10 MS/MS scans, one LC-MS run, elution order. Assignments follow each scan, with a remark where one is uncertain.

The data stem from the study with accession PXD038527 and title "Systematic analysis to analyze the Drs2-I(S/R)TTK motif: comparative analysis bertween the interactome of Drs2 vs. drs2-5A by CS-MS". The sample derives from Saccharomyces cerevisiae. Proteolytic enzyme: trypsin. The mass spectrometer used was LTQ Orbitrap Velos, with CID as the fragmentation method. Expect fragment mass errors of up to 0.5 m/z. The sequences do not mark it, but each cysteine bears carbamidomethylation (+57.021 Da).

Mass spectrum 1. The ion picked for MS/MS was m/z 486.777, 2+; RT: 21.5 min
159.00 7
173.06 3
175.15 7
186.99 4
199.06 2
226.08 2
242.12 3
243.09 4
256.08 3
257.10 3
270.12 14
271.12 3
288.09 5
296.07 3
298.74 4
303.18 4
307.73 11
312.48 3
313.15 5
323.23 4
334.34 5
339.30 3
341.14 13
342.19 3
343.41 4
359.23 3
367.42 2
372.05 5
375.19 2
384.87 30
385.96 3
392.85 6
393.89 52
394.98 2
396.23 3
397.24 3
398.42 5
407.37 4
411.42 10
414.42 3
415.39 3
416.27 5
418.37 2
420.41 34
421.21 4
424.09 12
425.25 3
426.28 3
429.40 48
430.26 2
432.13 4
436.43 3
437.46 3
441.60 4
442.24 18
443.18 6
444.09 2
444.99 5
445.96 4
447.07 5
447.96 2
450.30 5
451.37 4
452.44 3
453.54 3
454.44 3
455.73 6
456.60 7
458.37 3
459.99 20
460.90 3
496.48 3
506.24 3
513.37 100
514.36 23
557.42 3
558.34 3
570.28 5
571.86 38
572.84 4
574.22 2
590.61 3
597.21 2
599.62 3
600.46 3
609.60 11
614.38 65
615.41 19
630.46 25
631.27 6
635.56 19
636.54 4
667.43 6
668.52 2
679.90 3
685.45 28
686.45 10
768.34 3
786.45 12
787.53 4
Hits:
#1 N[Deamidated]ATATPIKR - 0.99
Fragment assignments: 175.15 is y(1); 303.18 is y(2); 416.27 is y(3); 513.37 is y(4); 614.38 is y(5); 307.73 is y(5)^2+; 685.45 is y(6); 786.45 is y(7); 393.89 is y(7)^2+; 429.40 is y(8)^2+; 186.99 is b(2); 288.09 is b(3); 359.23 is b(4); 667.43 is y(6)-H2O; 384.87 is y(7)-H2O^2+; 420.41 is y(8)-H2O^2+; 270.12 is b(3)-H2O; 341.14 is b(4)-H2O; 442.24 is b(5)-H2O; 514.36 is y(4) 13C; 615.41 is y(5) 13C; 668.52 is y(6)-H2O 13C; 686.45 is y(6) 13C; 787.53 is y(7) 13C

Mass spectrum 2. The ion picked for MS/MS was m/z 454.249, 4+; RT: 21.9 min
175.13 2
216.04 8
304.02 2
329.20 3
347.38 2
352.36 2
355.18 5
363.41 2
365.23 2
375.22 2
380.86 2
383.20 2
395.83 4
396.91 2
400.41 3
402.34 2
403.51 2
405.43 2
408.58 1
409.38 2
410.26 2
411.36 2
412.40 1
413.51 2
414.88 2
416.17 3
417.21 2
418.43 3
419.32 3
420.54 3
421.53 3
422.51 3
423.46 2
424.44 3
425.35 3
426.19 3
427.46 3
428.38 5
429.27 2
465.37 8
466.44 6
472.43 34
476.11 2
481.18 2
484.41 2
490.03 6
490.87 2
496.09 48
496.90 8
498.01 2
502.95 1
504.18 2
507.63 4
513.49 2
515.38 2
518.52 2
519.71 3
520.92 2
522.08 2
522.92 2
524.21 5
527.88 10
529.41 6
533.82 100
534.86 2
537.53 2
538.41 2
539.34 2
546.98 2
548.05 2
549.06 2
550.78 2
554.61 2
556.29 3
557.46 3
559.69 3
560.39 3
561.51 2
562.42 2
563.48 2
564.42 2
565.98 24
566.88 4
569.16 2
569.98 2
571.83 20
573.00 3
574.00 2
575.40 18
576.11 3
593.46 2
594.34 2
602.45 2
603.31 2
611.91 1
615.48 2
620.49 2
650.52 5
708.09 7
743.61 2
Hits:
#1 TNLAN[Deamidated]NKKPEKEASLR - 0.85
#2 TNLANN[Deamidated]KKPEKEASLR - 0.15
Localization is not certain.
Fragment assignments, assuming the first: 575.40 is y(5); 472.43 is y(12)^3+; 496.09 is y(13)^3+; 533.82 is y(14)^3+; 571.83 is y(15)^3+; 216.04 is b(2); 329.20 is b(3); 515.38 is b(5); 527.88 is y(14)-H2O^3+; 565.98 is y(15)-H2O^3+ or y(15)-NH3^3+

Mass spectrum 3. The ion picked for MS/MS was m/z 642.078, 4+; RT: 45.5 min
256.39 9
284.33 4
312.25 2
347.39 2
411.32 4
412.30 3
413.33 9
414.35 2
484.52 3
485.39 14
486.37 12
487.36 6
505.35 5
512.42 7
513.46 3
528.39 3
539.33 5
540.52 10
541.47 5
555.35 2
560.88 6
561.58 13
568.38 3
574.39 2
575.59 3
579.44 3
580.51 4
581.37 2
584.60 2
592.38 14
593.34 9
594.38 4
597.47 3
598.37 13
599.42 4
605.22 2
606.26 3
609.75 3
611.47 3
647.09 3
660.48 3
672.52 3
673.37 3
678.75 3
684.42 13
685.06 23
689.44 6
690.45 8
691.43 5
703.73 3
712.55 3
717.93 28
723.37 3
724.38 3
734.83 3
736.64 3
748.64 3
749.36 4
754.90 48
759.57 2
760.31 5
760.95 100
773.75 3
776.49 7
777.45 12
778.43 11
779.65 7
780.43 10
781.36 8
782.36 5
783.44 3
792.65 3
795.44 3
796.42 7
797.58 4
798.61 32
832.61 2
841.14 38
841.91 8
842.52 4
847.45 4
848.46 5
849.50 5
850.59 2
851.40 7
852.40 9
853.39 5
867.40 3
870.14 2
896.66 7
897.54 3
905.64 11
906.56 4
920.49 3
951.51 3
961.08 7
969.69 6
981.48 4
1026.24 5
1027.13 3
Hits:
#1 ELKLNQLESENALLSASYEQER as its M+1 isotope - 0.60
#2 something else - 0.40
Fragment assignments: 724.38 is y(5); 754.90 is y(13)^2+; 598.37 is b(5); 798.61 is b(14)^2+; 599.42 is b(5) 13C

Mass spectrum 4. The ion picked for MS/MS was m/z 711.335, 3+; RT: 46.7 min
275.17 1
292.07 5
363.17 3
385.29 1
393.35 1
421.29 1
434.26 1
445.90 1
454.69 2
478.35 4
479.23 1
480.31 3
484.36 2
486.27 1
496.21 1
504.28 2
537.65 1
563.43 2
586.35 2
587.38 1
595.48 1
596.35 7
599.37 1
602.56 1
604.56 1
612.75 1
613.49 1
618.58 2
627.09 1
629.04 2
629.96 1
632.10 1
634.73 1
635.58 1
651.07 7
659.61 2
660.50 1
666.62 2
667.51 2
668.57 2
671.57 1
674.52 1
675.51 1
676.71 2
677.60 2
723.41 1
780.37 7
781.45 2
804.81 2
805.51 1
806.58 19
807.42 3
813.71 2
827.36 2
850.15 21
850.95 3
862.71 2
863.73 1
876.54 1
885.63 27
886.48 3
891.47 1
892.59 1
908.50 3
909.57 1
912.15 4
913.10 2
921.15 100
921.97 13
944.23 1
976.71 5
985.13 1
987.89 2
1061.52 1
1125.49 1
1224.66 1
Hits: none found

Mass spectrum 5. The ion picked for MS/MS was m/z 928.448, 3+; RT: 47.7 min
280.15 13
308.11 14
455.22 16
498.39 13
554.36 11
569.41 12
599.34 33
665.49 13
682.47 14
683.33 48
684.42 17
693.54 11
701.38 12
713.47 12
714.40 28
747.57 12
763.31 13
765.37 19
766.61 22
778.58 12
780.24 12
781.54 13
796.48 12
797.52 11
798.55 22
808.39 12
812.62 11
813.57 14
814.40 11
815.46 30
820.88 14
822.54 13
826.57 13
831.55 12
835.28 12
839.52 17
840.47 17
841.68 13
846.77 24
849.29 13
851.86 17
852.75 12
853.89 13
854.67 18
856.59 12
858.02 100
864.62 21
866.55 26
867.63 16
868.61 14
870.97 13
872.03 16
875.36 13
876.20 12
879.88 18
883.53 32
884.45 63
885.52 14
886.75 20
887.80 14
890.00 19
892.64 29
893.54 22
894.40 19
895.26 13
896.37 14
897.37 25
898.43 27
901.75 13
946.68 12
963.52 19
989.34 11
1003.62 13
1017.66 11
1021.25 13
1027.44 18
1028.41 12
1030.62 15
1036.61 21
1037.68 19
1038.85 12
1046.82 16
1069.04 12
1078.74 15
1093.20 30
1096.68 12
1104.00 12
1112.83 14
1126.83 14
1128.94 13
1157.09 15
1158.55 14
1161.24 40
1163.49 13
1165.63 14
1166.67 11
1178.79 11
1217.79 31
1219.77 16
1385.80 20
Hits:
#1 VIHINDSLANSSFGYSDNHISTTKY - 0.99
Fragment assignments: 599.34 is y(5); 1165.63 is y(10); 693.54 is y(12)^2+; 946.68 is y(17)^2+; 1104.00 is y(20)^2+; 1161.24 is y(21)^2+; 1217.79 is y(22)^2+; 858.02 is y(23)^3+; 1036.61 is b(19)^2+; 1093.20 is b(20)^2+; 853.89 is y(15)^2+ or b(16)^2+; 963.52 is y(8) or b(9); 1166.67 is y(10) 13C

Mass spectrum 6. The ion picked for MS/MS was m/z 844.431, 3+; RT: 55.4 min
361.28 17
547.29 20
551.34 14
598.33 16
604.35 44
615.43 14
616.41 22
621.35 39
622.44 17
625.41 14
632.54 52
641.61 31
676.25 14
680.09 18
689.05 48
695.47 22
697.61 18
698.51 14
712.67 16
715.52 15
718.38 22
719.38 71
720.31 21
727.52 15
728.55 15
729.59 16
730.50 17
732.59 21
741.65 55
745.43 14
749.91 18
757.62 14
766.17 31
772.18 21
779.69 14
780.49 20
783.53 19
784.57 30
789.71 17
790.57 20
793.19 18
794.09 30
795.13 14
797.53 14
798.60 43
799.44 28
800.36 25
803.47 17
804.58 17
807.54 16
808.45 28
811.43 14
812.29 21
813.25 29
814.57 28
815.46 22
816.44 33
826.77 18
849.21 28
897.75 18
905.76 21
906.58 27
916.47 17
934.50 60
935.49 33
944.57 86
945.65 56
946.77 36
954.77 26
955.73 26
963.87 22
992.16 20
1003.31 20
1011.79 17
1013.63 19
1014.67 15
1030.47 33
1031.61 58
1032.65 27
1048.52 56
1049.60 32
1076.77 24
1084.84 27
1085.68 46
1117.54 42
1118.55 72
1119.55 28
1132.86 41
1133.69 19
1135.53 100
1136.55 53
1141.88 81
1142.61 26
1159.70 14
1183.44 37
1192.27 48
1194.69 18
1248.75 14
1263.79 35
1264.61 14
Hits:
#1 TDYKLPLISYSLSNTNN[Deamidated]GGEITK as its M+2 isotope - 0.85
#2 something else - 0.15
Fragment assignments: 361.28 is y(3); 547.29 is y(5); 604.35 is y(6); 719.38 is y(7); 934.50 is y(9); 1048.52 is y(10); 1135.53 is y(11); 749.91 is y(14)^2+; 621.35 is b(5); 718.38 is b(6); 944.57 is b(8); 1031.61 is b(9); 1194.69 is b(10); 641.61 is b(11)^2+; 741.65 is b(13)^2+; 798.60 is b(14)^2+; 849.21 is b(15)^2+; 992.16 is b(18)^2+; 1141.88 is b(21)^2+; 1192.27 is b(22)^2+; 916.47 is y(9)-H2O; 1013.63 is b(9)-H2O; 803.47 is a(7); 1011.79 is y(19)^2+ or b(19)-H2O^2+; 622.44 is b(5) 13C; 720.31 is y(7) 13C; 935.49 is y(9) 13C; 945.65 is b(8) 13C; 1014.67 is b(9)-H2O 13C; 1032.65 is b(9) 13C; 1049.60 is y(10) 13C; 1136.55 is y(11) 13C

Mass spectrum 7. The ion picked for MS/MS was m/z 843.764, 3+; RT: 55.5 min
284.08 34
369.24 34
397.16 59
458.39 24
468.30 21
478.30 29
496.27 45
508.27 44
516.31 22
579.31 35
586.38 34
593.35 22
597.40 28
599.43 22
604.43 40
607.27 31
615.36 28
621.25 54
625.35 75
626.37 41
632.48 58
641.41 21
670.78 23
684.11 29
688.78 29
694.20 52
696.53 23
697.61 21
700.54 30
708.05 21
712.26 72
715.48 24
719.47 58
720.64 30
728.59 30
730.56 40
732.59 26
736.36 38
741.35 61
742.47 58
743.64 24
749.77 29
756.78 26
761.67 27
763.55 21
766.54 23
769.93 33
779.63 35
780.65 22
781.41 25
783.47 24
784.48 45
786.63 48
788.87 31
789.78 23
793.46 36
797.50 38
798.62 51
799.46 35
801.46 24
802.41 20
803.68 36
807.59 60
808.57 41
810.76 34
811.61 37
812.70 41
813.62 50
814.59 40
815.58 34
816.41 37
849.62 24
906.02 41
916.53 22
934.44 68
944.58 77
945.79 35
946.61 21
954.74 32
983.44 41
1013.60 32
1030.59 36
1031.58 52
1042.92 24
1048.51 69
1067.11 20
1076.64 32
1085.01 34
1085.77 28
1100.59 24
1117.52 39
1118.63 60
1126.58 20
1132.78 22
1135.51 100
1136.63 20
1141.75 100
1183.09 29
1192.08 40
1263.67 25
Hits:
#1 TDYKLPLISYSLSNTNN[Deamidated]GGEITK - 0.95
Fragment assignments: 604.43 is y(6); 719.47 is y(7); 934.44 is y(9); 1048.51 is y(10); 1135.51 is y(11); 749.77 is y(14)^2+; 793.46 is y(15)^2+; 508.27 is b(4); 621.25 is b(5); 944.58 is b(8); 1031.58 is b(9); 516.31 is b(9)^2+; 641.41 is b(11)^2+; 798.62 is b(14)^2+; 906.02 is b(16)^2+; 1085.01 is b(20)^2+; 1141.75 is b(21)^2+; 1192.08 is b(22)^2+; 1263.67 is b(11)-H2O; 732.59 is b(13)-H2O^2+; 1132.78 is b(21)-H2O^2+; 1183.09 is b(22)-H2O^2+; 593.35 is a(5); 916.53 is a(8) or y(9)-H2O; 720.64 is y(7) 13C; 1136.63 is y(11) 13C

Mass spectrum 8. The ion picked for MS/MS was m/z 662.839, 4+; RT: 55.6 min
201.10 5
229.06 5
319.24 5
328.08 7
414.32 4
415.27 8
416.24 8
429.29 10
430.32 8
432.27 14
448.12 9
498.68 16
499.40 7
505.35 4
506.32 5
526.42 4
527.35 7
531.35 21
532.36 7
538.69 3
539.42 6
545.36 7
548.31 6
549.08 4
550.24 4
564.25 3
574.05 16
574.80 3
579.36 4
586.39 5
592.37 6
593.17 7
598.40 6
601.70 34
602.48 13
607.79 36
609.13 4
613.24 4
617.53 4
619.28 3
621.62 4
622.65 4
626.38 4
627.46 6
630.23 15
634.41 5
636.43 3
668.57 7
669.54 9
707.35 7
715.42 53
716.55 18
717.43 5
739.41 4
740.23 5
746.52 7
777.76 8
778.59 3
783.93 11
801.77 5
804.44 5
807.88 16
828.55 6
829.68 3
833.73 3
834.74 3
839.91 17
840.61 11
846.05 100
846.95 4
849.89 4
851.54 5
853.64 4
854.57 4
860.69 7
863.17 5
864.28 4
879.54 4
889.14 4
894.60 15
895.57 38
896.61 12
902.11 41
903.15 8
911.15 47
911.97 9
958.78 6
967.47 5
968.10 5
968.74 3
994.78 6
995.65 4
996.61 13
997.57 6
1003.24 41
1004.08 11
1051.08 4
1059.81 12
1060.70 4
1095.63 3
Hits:
#1 IN[Deamidated]ALNEHQLSTHDMNTLALVIDGK - 0.75
#2 INALN[Deamidated]EHQLSTHDMNTLALVIDGK - 0.15
#3 INALNEHQ[Deamidated]LSTHDMNTLALVIDGK - 0.10
Localization is not certain.
Fragment assignments, assuming the first: 319.24 is y(3); 432.27 is y(4); 531.35 is y(5); 715.42 is y(7); 828.55 is y(8); 783.93 is y(21)^3+; 846.05 is y(23)^3+; 229.06 is b(2); 527.35 is b(5); 574.05 is b(15)^3+; 911.15 is b(16)^2+; 607.79 is b(16)^3+; 1003.24 is b(18)^2+; 1059.81 is b(19)^2+; 902.11 is b(16)-H2O^2+; 201.10 is a(2); 777.76 is b(21)^3+ or y(21)-H2O^3+; 807.88 is y(15)^2+ or y(22)^3+; 532.36 is y(5) 13C; 716.55 is y(7) 13C; 829.68 is y(8) 13C

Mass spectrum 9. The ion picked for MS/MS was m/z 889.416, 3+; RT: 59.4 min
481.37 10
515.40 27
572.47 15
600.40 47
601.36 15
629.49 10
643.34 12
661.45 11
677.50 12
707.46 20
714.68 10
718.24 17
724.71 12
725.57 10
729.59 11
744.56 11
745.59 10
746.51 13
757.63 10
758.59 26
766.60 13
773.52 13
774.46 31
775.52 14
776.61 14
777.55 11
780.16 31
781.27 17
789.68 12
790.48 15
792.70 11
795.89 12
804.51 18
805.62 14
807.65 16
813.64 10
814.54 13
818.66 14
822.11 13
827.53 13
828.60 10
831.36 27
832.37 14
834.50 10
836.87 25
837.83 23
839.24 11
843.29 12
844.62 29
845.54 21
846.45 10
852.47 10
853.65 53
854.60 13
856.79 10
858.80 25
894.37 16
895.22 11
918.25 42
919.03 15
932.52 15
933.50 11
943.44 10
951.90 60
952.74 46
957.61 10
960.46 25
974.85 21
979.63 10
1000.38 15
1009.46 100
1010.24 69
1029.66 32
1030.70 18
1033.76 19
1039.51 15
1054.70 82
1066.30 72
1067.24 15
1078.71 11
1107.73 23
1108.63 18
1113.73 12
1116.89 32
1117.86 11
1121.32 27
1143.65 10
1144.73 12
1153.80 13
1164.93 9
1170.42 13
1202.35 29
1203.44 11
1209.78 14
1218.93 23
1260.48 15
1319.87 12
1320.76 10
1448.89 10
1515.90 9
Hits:
#1 DNPVYEIEFTN[Deamidated]AENPQGFPQDLK - 0.45
#2 DNPVYEIEFTNAEN[Deamidated]PQGFPQDLK - 0.30
#3 DNPVYEIEFTNAENPQ[Deamidated]GFPQDLK - 0.10
#4 DNPVYEIEFTNAENPQGFPQDLK as its M+1 isotope - 0.05
Fragment assignments, assuming the first: 600.40 is y(5); 804.51 is y(7); 932.52 is y(8); 1029.66 is y(9); 1143.65 is y(10); 780.16 is y(14)^2+; 853.65 is y(15)^2+; 918.25 is y(16)^2+; 1039.51 is y(18)^2+; 1121.32 is y(19)^2+; 718.24 is b(6); 831.36 is b(7); 943.44 is b(8)-NH3; 960.46 is b(8) or b(17)^2+; 601.36 is y(5) 13C; 832.37 is b(7) 13C; 933.50 is y(8) 13C; 1030.70 is y(9) 13C

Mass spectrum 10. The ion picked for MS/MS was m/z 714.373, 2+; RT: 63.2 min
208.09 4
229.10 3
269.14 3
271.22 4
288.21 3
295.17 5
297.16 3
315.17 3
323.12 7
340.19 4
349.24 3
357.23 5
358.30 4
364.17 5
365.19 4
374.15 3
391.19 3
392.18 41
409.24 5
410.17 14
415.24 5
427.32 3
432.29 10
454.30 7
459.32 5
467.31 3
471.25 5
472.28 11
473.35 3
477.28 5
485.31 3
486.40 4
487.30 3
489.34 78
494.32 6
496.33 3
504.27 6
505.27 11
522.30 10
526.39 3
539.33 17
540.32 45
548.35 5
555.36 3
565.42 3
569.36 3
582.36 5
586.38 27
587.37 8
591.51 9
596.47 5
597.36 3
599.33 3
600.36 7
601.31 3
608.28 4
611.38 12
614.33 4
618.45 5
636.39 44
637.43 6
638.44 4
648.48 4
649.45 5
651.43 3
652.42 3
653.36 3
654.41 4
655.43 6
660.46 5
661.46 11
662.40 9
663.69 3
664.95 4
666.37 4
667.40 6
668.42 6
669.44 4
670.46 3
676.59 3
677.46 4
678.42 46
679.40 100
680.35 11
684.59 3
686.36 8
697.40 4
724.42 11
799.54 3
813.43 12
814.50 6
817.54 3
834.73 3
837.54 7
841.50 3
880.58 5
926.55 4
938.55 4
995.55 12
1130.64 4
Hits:
#1 DLGFGTILN[Deamidated]FTTK - 0.98
Fragment assignments: 349.24 is y(3); 496.33 is y(4); 611.38 is y(5); 724.42 is y(6); 837.54 is y(7); 938.55 is y(8); 995.55 is y(9); 229.10 is b(2); 817.54 is b(8); 489.34 is y(9)-H2O^2+; 415.24 is b(4)-H2O; 472.28 is b(5)-H2O; 686.36 is b(7)-H2O; 799.54 is b(8)-H2O; 591.51 is y(11)-H2O^2+ or b(6); 473.35 is b(5)-H2O 13C